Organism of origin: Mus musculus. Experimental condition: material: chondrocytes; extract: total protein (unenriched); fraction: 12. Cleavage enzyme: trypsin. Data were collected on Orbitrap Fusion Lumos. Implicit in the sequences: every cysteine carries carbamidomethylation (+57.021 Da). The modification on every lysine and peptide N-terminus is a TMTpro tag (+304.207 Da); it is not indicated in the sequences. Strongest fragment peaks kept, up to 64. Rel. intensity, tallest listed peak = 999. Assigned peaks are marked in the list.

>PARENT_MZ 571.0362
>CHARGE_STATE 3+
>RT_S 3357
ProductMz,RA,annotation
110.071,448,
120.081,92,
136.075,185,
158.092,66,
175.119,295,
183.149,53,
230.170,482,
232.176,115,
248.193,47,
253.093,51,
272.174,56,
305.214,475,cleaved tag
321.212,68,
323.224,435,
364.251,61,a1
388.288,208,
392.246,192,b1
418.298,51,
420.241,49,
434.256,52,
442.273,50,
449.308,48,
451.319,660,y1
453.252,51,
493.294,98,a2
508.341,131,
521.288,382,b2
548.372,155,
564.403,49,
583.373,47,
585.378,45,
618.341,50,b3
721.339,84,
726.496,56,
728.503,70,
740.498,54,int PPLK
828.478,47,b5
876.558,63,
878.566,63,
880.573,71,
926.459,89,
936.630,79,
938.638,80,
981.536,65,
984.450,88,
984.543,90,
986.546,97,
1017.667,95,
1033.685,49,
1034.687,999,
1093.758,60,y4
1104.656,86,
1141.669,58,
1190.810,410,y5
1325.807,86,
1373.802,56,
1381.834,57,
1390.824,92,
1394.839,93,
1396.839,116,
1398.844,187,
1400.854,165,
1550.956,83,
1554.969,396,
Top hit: SEPPLKK (probable, 95%)
Modified residues: only the fixed ones | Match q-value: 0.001 | From protein: E3 ubiquitin-protein ligase RBBP6 (Rbbp6, P97868) | Measured neutral mass: 1710.087 Da